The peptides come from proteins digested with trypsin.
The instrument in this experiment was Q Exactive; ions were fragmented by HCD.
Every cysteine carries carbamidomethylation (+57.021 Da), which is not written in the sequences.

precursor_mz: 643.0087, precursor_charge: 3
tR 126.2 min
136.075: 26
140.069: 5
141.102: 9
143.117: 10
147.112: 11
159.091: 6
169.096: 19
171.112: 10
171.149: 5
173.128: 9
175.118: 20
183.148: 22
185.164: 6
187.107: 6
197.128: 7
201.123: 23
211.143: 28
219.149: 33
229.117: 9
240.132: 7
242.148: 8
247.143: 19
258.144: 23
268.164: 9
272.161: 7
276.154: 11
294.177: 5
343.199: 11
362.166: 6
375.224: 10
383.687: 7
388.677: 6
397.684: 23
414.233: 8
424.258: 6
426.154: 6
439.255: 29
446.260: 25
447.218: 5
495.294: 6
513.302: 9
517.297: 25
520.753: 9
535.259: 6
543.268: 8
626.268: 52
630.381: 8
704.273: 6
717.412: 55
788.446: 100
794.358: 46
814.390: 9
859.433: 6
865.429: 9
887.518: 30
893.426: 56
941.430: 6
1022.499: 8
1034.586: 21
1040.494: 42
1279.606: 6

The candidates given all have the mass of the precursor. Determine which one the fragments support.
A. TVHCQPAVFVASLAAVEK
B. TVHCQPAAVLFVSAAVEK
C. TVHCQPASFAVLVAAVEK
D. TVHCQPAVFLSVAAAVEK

Option A. b and y ions matched to peaks: 19 for A, 10 for B, 10 for C and 16 for D.

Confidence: 0.99
Annotated peaks: 141.10 = int. PA-CO, 143.12 = int. AV-CO, 147.11 = y1, 169.10 = int. PA, 171.11 = int. AV, 173.13 = a2, 201.12 = b2, 219.15 = int. VF-CO, 229.12 = int. VE, 242.15 = int. AAV, 247.14 = int. VF, 258.14 = y2-H2O, 268.16 = int. PAV, 272.16 = int. ASL, 276.15 = y2, 343.20 = int. ASLA, 362.17 = b6++, 375.22 = y3, 388.68 = b7-H2O++, 397.68 = b7++, 426.15 = int. HCQ, 446.26 = y4, 447.22 = b8++, 517.30 = y5, 520.75 = b9++, 626.27 = b5, 630.38 = y6, 717.41 = y7, 788.45 = y8, 794.36 = b7, 865.43 = a8, 887.52 = y9, 893.43 = b8, 1034.59 = y10, 1040.49 = b9